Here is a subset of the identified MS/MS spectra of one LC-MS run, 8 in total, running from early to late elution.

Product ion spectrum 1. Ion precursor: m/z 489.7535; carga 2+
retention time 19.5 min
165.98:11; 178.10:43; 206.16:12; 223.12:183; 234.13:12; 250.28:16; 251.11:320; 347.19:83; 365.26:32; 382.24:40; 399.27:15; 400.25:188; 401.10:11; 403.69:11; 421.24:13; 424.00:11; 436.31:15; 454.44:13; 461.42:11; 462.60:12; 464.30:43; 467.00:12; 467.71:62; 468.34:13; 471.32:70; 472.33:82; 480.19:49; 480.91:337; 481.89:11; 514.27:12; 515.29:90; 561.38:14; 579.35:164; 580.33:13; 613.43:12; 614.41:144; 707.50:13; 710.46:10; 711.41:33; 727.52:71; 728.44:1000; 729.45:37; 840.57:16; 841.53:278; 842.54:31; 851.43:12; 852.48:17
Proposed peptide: HLNVDQSR(+10.01)
How sure: 99%
Other contenders: nothing close
Calculated mass: 977.4918 Da; Error: +0.6 ppm
Matched peaks: 223.12 = a2; 251.11 = b2; 347.19 = b3-18; 365.26 = b3; 382.24 = y3-18; 400.25 = y3; 401.10 = y3 M+1; 464.30 = b4; 480.91 = p-18(2+); 515.29 = y4; 579.35 = b5; 580.33 = b5 M+1; 614.41 = y5; 711.41 = y6-17; 728.44 = y6; 729.45 = y6 M+1; 841.53 = y7; 842.54 = y7 M+1

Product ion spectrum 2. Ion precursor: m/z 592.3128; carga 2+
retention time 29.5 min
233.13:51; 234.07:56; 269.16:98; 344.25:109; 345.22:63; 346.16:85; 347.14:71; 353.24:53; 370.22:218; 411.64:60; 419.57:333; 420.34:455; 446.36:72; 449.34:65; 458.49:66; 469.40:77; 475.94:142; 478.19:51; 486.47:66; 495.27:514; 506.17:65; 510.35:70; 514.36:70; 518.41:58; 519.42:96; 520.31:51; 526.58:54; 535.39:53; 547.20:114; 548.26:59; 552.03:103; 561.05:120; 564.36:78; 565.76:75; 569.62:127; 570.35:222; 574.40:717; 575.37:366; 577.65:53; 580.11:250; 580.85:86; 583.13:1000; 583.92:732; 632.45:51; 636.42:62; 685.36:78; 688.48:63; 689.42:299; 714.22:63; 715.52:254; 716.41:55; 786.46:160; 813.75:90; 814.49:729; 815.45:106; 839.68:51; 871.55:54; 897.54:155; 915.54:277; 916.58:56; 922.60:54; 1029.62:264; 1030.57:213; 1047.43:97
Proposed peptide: NR(+10.01)VDGYVTNK(+8.01)
How sure: 99%
Other contenders: nothing close
Calculated mass: 1182.6112 Da; Error: -0.1 ppm
Matched peaks: 269.16 = y2; 353.24 = y3-17; 370.22 = y3; 469.40 = y4; 495.27 = b4; 583.13 = p-18(2+); 632.45 = y5; 689.42 = y6; 715.52 = b6; 716.41 = b6 M+1; 786.46 = y7-18 or a7; 814.49 = b7; 815.45 = b7 M+1; 897.54 = b8-18; 915.54 = b8; 916.58 = b8 M+1; 1029.62 = b9; 1030.57 = b9 M+1

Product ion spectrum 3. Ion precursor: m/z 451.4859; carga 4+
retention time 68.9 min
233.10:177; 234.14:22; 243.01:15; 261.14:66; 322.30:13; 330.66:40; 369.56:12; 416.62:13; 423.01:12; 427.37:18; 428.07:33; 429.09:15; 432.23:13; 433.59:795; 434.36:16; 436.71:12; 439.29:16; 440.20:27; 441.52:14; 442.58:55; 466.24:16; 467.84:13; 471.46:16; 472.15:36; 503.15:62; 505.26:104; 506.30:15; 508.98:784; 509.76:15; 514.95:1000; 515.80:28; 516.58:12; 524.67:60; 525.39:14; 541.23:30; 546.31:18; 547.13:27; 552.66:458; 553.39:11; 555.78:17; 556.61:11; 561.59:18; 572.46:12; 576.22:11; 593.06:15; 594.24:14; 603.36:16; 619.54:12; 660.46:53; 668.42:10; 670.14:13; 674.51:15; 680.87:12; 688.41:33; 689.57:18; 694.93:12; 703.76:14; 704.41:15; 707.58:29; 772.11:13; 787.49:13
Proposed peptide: FIEDNK(+8.01)NGFK(+8.01)EFYK(+8.01)
How sure: 99%
Other contenders: nothing close
Calculated mass: 1801.9101 Da; Error: +2.4 ppm
Matched peaks: 233.10 = a2 or y3(2+); 261.14 = b2; 433.59 = y10(3+); 472.15 = y11(3+); 505.26 = b4; 506.30 = b4 M+1; 514.95 = y12(3+); 524.67 = y8(2+); 552.66 = y13(3+); 707.58 = y11(2+)

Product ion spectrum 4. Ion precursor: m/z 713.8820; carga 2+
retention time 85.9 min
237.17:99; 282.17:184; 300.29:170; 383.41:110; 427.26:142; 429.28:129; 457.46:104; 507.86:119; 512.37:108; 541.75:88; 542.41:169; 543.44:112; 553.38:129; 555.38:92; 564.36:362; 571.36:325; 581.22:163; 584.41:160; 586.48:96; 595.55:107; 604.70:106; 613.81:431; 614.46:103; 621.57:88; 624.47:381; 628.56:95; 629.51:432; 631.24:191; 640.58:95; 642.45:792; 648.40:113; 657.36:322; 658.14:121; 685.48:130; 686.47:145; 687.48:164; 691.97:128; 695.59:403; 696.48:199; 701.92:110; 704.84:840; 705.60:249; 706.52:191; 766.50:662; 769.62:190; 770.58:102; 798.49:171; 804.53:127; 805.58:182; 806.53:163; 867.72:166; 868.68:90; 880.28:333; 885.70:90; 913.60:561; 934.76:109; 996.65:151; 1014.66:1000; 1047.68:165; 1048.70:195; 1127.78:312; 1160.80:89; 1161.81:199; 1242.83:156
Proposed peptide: ISVITFHSLEDR(+10.01)
How sure: 99%
Other contenders: nothing close
Calculated mass: 1425.7491 Da; Error: +0.2 ppm
Matched peaks: 300.29 = y2 or b3; 429.28 = y3; 457.46 = y7(2+); 507.86 = y8(2+); 542.41 = y4; 564.36 = y9(2+) or b10(2+); 613.81 = y10(2+); 629.51 = y5; 657.36 = y11(2+); 704.84 = p-18(2+); 766.50 = y6; 798.49 = b7; 867.72 = b8-18; 868.68 = b8-18 M+1; 885.70 = b8; 913.60 = y7; 996.65 = y8-18; 1014.66 = y8; 1127.78 = y9 or b10; 1242.83 = b11

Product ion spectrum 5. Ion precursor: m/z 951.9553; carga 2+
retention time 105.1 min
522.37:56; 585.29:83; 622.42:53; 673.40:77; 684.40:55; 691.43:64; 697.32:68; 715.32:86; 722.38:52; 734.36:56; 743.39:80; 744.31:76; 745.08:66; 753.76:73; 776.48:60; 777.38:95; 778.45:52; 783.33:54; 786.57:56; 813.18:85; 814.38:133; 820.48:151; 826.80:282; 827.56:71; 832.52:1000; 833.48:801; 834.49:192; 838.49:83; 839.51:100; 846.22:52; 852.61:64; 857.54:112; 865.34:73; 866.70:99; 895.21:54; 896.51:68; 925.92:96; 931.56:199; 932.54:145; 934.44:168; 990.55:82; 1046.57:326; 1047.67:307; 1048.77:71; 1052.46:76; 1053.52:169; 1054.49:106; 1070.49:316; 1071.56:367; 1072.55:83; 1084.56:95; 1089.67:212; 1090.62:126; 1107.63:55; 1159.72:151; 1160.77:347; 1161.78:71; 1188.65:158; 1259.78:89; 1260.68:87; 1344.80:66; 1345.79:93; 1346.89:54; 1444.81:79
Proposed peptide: SYFC(+57.02)GQLDVPLTDTGTK selected as M+1
How sure: 90%
Other contenders: nothing close
Calculated mass: 1900.8877 Da
Matched peaks: 622.42 = y6; 715.32 = a6; 743.39 = b6; 814.38 = y8-18; 832.52 = y8; 838.49 = b7-18; 839.51 = b7-17; 931.56 = y9; 932.54 = y9 M+1; 1046.57 = y10; 1052.46 = b9-18; 1053.52 = b9-17; 1054.49 = b9-17 M+1; 1070.49 = b9; 1159.72 = y11; 1344.80 = y13

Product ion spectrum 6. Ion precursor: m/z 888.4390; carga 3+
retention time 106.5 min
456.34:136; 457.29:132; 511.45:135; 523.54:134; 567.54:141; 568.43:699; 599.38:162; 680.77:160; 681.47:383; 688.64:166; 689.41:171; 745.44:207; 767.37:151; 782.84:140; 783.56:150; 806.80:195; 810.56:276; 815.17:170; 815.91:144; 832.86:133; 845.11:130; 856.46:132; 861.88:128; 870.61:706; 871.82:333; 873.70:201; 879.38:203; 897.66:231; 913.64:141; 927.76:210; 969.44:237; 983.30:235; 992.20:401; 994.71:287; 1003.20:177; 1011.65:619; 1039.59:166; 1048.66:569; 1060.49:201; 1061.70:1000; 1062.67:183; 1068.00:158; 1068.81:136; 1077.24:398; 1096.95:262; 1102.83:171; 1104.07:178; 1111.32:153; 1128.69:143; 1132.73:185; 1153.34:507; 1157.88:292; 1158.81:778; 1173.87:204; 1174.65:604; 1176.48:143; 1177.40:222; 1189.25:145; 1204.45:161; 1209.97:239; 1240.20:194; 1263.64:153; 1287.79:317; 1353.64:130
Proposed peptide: AAEK(+8.01)PGSEIQDEILYNSEIGYYR(+10.01)
How sure: 99%
Other contenders: nothing close
Calculated mass: 2662.2881 Da; Error: +2.6 ppm
Matched peaks: 511.45 = y3; 568.43 = y4; 681.47 = y5; 745.44 = b14(2+); 810.56 = y6; 897.66 = y7; 927.76 = b17(2+); 983.30 = b18-18(2+); 992.20 = b18(2+); 1011.65 = y8; 1048.66 = b19(2+); 1077.24 = b20(2+); 1128.69 = y19(2+); 1158.81 = b21(2+); 1174.65 = y9; 1240.20 = b22(2+); 1263.64 = b12; 1287.79 = y10

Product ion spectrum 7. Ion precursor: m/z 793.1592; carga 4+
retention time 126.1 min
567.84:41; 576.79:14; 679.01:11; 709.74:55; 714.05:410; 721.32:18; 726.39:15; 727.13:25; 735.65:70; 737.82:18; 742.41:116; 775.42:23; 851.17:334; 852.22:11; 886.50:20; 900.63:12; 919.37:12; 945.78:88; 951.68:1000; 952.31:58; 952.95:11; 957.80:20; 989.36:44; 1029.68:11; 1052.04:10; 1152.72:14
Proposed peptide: GFIPVNDK(+8.01)FETNVPNIYAIGDIATSHYR(+10.01)
How sure: 85%
Other contenders: nothing close
Calculated mass: 3168.5999 Da; Error: +2.5 ppm
Matched peaks: 567.84 = y15(3+); 735.65 = b13(2+); 851.17 = y15(2+); 945.78 = y25-18(3+); 951.68 = y25(3+); 989.36 = y26(3+)

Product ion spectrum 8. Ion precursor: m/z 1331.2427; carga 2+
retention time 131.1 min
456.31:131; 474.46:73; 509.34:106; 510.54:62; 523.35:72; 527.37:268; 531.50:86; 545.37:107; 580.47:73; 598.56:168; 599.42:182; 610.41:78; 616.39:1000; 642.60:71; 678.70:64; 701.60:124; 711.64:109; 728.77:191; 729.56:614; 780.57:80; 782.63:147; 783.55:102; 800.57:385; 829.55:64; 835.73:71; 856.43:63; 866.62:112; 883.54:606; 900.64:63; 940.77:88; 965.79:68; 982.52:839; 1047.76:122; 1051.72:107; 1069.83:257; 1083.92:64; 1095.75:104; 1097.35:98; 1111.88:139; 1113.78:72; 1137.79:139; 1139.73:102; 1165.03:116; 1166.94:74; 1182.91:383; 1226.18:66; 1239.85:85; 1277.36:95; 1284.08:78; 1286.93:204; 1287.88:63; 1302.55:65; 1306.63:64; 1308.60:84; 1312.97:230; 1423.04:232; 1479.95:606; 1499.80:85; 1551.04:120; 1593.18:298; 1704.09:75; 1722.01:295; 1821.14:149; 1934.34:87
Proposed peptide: VK(+8.01)DYVDIVEIGTPIIYNEGLPAVK(+8.01)
How sure: 90%
Other contenders: nothing close
Calculated mass: 2660.4648 Da; Error: +2.3 ppm
Matched peaks: 711.64 = b6-17; 728.77 = b6; 835.73 = y8; 940.77 = b8; 1051.72 = b9-18; 1069.83 = b9; 1111.88 = y10; 1182.91 = b10; 1239.85 = b11; 1312.97 = a12; 1423.04 = y13; 1479.95 = y14; 1551.04 = b14; 1593.18 = y15; 1704.09 = y16-18; 1821.14 = y17; 1934.34 = y18

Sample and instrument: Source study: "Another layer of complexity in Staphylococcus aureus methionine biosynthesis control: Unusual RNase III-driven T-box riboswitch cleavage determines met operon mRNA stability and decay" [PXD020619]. The biological source of the sample is Staphylococcus aureus subsp. aureus str. Newman. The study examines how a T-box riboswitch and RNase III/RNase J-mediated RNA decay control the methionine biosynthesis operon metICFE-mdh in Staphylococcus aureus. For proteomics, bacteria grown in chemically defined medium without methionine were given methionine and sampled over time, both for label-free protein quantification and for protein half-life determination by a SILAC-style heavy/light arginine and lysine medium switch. Digestion enzyme: trypsin. Fragmentation | CID. MS2 resolution: low (0.5 m/z tolerance).